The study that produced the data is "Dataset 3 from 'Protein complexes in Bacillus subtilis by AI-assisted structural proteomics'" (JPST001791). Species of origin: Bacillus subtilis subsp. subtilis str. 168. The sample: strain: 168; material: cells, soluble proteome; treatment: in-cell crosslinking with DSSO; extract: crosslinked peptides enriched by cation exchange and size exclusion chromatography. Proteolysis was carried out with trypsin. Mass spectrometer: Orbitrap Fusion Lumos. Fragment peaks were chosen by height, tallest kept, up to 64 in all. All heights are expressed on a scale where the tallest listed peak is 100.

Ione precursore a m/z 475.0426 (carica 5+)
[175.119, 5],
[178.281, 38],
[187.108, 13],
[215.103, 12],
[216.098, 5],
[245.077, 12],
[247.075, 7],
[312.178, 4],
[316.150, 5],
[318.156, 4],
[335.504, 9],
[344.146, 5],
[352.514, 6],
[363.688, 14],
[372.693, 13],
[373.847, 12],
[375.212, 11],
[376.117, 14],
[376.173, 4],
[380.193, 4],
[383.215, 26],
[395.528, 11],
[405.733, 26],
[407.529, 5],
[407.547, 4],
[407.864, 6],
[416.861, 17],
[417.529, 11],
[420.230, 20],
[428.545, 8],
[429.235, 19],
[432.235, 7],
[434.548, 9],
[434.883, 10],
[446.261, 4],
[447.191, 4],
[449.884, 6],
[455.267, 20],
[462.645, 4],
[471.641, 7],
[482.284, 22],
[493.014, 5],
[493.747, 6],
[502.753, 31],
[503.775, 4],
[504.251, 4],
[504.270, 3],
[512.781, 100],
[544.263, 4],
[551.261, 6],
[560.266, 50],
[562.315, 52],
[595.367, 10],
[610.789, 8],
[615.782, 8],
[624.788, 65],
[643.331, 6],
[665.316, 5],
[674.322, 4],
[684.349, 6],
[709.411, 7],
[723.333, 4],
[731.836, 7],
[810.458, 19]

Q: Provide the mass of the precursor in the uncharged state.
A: Neutral mass = 5 × (m/z − 1.00728) = 2370.177 Da.

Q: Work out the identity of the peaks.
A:
| m/z | ion |
|---|---|
| 512.781 | y9(2+) |
| 624.788 | b11(2+) |
| 562.315 | y10(2+) |
| 560.266 | b10(2+) |
| 502.753 | b9(2+) |
| 405.733 | y7(2+) |
| 383.215 | y3 |
| 482.284 | y4 |
| 420.230 | b8-H2O(2+) |
| 455.267 | y8(2+) |
| 429.235 | b8(2+) |
| 810.458 | y7 |
| 416.861 | b11(3+) |
| 363.688 | b7-H2O(2+) |
| 372.693 | b7(2+) |
| 187.108 | internal VD-CO |
| 215.103 | internal VD |
| 245.077 | internal DE |
| 373.847 | b10(3+) |
| 375.212 | y10(3+) |
| 595.367 | y5 |
| 335.504 | b9(3+) |
| 615.782 | b11-H2O(2+) |
| 731.836 | b13(2+) |
| 709.411 | y6 |
| 471.641 | prec-NH3(5+) |
| 449.884 | b12(3+) |
| 684.349 | y12(2+) |
| 551.261 | b10-H2O(2+) |
| 493.747 | b9-H2O(2+) |
| 643.331 | b6 |
| 216.098 | internal TN |
| 344.146 | internal DEV |
| 175.119 | y1 |
| 316.150 | internal DVT |
| 665.316 | b12-H2O(2+) |
| 503.775 | y9-H2O(2+) |
| 312.178 | y2 |
| 674.322 | b12(2+) |
| 544.263 | b5 |
| 446.261 | y8-H2O(2+) |
| 504.270 | y9-NH3(2+) |

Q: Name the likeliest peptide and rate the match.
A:
- HTAPHVTLM[+15.9949]DEVDVTNLVAHR (confidence 0.99)